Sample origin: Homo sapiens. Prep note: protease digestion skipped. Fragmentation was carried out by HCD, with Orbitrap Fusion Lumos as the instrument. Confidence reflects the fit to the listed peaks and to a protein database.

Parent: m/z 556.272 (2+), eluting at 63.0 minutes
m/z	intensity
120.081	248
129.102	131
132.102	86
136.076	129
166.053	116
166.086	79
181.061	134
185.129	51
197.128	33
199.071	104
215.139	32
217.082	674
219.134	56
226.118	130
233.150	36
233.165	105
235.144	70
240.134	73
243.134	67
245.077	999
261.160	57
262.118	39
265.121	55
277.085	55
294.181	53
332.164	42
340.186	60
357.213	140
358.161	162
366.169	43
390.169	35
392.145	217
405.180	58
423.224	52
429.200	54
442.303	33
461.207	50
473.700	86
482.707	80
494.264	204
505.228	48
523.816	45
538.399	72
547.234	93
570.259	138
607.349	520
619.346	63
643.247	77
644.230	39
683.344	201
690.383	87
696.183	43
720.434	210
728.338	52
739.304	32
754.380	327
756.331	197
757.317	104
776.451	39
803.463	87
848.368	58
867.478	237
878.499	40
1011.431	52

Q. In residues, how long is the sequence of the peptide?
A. Residues: 9.

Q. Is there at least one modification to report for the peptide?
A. Yes. Reportable: oxidation on M6.

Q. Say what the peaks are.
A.
- 120.081: Imm-F
- 166.086: y1
- 185.129: internal LA
- 215.139: internal EL-CO
- 217.082: a2
- 243.134: internal EL
- 245.077: b2
- 277.085: internal M[Oxidation]E
- 294.181: y2
- 332.164: internal ALM[Oxidation]
- 358.161: b3
- 390.169: internal LM[Oxidation]E
- 405.180: internal M[Oxidation]EK
- 423.224: y3
- 429.200: b4
- 461.207: internal ALM[Oxidation]E
- 570.259: y4
- 619.346: y5-CH4SO
- 683.344: y5
- 690.383: y6-CH4SO
- 754.380: y6
- 803.463: y7-CH4SO

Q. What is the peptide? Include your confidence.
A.
  DELALM[Oxidation]EKF (confidence 99%)

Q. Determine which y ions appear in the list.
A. y1, y2, y3, y4, y5 and y6.

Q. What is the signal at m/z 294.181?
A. The peak at m/z 294.181 belongs to y2, i.e. the last 2 residues (KF), charge 1+.